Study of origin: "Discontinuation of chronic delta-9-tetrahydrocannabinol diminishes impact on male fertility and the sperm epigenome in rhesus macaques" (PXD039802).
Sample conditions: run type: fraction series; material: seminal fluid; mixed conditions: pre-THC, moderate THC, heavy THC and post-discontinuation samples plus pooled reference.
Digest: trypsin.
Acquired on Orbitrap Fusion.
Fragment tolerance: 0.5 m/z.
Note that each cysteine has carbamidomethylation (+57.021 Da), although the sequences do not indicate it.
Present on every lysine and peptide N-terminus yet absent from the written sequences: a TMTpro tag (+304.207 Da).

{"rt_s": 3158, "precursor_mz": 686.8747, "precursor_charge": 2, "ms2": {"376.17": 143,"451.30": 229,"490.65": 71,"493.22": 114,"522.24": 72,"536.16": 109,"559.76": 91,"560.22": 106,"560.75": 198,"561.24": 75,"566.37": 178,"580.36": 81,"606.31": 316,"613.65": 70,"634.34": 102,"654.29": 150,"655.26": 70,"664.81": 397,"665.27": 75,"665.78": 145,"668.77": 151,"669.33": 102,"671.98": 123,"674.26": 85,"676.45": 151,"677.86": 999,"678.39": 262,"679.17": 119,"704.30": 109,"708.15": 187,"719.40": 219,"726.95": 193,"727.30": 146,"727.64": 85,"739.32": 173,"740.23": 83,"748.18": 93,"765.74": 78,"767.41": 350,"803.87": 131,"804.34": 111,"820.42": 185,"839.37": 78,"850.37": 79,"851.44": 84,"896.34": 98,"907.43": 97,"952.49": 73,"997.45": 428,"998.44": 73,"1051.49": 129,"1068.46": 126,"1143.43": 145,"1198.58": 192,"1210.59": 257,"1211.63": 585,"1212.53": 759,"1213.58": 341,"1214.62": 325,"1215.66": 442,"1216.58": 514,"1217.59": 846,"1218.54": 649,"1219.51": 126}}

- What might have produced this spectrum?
  ATEITSSGFR
Confidence: firm
Alternatives: none close

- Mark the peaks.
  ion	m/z
b1	376.17
b3	606.31
y6	654.29
y6 isotope	655.26
parent-H2O²⁺	677.86
b4	719.40
y7	767.41
b5	820.42
y8	896.34
b6	907.43
y9	997.45
y9 isotope	998.44
b8	1051.49
b9	1198.58

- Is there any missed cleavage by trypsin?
  Count: 0.

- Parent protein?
  von Willebrand factor A domain containing 1 (LOC114675333, A0A5F7ZMS4), residues 220 to 229; number of other genes with the same peptide: 2.

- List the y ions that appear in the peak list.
  y6, y7, y8 and y9.

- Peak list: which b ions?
  b1, b3, b4, b5, b6, b8 and b9.